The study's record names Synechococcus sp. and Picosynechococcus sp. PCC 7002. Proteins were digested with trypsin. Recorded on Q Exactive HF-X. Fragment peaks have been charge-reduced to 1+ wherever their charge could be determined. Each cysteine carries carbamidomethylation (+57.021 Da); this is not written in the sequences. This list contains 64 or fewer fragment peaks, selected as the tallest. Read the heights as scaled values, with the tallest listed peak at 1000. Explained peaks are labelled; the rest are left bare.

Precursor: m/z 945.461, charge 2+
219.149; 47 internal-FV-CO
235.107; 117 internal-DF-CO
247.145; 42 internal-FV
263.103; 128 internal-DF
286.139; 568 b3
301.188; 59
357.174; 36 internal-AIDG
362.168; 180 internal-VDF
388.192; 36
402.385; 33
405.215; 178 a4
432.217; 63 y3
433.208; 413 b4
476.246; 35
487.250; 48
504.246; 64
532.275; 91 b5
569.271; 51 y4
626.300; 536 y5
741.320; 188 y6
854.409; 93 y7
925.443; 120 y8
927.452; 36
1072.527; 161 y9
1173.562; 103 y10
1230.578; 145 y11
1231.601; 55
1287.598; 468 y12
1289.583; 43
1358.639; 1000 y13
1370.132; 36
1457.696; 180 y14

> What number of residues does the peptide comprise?
18 residues long.

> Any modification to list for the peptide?
No, none to report.

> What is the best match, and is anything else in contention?
1. AVDFVAGGTFAIDGHQER: 0.99